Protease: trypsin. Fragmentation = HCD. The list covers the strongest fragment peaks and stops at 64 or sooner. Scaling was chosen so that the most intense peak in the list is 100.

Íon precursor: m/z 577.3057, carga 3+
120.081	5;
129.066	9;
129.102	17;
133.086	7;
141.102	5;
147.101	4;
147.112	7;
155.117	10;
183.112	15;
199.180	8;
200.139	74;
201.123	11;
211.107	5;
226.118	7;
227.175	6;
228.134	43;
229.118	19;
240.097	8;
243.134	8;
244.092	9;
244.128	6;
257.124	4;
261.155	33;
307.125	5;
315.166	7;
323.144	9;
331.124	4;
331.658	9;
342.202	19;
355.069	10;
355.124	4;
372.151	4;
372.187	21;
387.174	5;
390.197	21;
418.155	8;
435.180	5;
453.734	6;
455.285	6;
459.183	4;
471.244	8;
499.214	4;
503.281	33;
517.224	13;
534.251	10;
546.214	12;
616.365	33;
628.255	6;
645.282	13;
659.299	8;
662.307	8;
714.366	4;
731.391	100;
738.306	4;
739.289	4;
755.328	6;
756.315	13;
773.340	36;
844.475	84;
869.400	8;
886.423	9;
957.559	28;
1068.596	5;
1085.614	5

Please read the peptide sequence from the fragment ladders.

With m/z 577.3057 and charge 3+, the precursor has a neutral mass of 1728.895 Da.

y series, read from the C-terminus, starting from water plus a proton (19.018):
y1 147.112: +128.094 = K
y2 261.155: +114.043 = N
y3 390.197: +129.042 = E
y4 503.281: +113.084 = L/I
y5 616.365: +113.084 = L/I
y6 731.391: +115.026 = D
y7 844.475: +113.084 = L/I
y8 957.559: +113.084 = L/I
y9 1085.614: +128.055 = Q
The last y ion falls 644.29 short of MH+, which corresponds to residues left unassigned

The b-ion series, read from the N-terminus, with a start of 1.007 (one proton):
b2 228.134: +227.127 = a gap (could be A + R, or L/I + N, or Q + V, in either order)
b3 315.166: +87.032 = S
b5 517.224: +202.058 = a gap (could be A + M, or D + S, in either order)
b6 645.282: +128.058 = Q
b7 773.340: +128.058 = Q
b8 886.423: +113.083 = L/I

These steps get as far as {227.127}S{202.058}QQLLDLLENK, leaving the gaps open. L stands for leucine or isoleucine, which have the same mass.

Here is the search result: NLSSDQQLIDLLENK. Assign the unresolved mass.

NL weighs 227.127, for the gap of 227.127.
SD weighs 202.059, for the gap of 202.058.
Total: 1728.889 Da calculated, 1728.895 Da from the precursor.

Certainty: very strong, 99%
Peak assignments: 147.112 is y1+ | 261.155 is y2+ | 390.197 is y3+ | 503.281 is y4+ | 616.365 is y5+ | 731.391 is y6+ | 844.475 is y7+ | 957.559 is y8+ | 1085.614 is y9+ | 228.134 is b2+ | 315.166 is b3+ | 517.224 is b5+ | 645.282 is b6+ | 773.340 is b7+ | 886.423 is b8+ | 129.102 is y1-H2O+ | 244.128 is y2-NH3+ | 372.187 is y3-H2O+ | 714.366 is y6-NH3+ | 1068.596 is y9-NH3+ | 211.107 is b2-NH3+ | 499.214 is b5-H2O+ | 628.255 is b6-NH3+ | 755.328 is b7-H2O+ | 756.315 is b7-NH3+ | 869.400 is b8-NH3+ | 200.139 is a2+ | 183.112 is int. LS-H2O | 199.180 is int. LI-CO | 201.123 is int. LS | 227.175 is int. LI | 229.118 is int. ID | 243.134 is int. LE | 244.092 is int. DQ | 257.124 is int. QQ | 331.124 is int. SDQ | 342.202 is int. LID | 372.151 is int. DQQ | 418.155 is int. SSDQ | 455.285 is int. LIDL | 459.183 is int. SDQQ | 471.244 is int. DLLE